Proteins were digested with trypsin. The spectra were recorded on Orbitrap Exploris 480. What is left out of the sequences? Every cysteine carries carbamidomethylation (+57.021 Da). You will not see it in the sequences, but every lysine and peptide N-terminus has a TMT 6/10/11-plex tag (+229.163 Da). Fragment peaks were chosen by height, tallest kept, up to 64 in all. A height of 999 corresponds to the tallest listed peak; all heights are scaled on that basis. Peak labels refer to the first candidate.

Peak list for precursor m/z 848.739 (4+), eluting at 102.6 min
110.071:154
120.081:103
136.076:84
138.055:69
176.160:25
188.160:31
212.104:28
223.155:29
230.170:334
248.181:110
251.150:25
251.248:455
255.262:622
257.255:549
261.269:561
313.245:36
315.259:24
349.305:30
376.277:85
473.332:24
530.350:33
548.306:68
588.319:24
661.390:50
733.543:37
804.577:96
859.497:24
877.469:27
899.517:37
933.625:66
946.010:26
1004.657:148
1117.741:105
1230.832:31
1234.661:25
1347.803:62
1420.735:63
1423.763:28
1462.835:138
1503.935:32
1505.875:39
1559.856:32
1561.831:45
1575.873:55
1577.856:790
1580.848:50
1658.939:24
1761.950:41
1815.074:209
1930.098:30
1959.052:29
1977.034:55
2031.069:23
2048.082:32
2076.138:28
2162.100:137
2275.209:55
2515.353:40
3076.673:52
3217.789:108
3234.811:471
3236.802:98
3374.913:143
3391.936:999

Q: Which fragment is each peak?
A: y1 376.277; y2 733.543; y3 804.577; y4 933.625; y5 1004.657; y6 1117.741; y7 1230.832; y13 1815.074; y14 1930.098; b3 548.306; b4 661.390; b6 877.469; b8 1347.803; b9 1462.835; b10 1577.856; b12 1761.950; b14 1977.034; b15 2048.082; b16 2162.100; b17 2275.209; y13-17^2 899.517; b10-18 1559.856; b14-18 1959.052; b15-17 2031.069; precursor 3391.936; internal KDD 588.319; immonium F 120.081; whole tag 230.170

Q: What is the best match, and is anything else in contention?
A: NGFIQ[Deamidated]SLKDDPSQSANLLAEAKK
How sure: 95%

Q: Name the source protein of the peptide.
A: Immunoglobulin G-binding protein A (spa, P38507, Staphylococcus aureus), residues 181 to 203.

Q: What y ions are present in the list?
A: y1, y2, y3, y4, y5, y6, y7, y13 and y14.